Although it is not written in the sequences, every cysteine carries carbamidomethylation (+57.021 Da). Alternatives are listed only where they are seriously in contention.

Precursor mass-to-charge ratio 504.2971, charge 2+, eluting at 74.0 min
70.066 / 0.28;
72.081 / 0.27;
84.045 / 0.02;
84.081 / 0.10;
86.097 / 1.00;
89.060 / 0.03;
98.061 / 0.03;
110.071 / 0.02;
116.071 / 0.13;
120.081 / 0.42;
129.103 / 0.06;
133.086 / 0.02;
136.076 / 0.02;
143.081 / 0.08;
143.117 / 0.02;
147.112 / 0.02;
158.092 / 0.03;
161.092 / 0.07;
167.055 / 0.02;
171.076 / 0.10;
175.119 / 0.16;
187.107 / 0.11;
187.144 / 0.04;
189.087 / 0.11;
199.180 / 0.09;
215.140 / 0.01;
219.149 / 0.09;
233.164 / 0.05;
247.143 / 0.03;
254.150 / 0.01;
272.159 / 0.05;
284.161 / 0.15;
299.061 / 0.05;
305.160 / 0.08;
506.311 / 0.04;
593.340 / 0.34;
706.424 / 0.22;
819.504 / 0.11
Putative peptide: STLISALFR
Probability: 99%
Formula: C46H78N12O13 | Precursor mass error: -1.5 ppm | Intensity explained: 66% | Backbone bonds with an ion: 5 of 8 | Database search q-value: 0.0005 | Observed mass: 1006.580 Da
Peaks accounted for:
ion	m/z
y1	175.119
y4	506.311
y5	593.340
y6	706.424
y7	819.504
b2	189.087
y1-NH3	158.092
y2-NH3	305.160
b2-H2O	171.076
b3-H2O	284.161
a2	161.092
internal-TL-CO	187.144
internal-TL	215.140
internal-ISA-H2O	254.150
internal-ISA	272.159
imm L/I	86.097
imm F	120.081

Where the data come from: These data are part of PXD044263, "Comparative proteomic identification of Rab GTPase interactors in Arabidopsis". The analysed material came from Arabidopsis thaliana. The sample: strain: Col-0; material: roots; treatment: naphthyl acetic acid; dose: 5 µM; time: 3 days after treatment (17 days growth); medium: 0.3x Murashige and Skoog, 1% sucrose, liquid; extract: anti-GFP co-immunoprecipitation of crosslinked microsomes. The sample was digested using trypsin. Spectrometer: Q Exactive.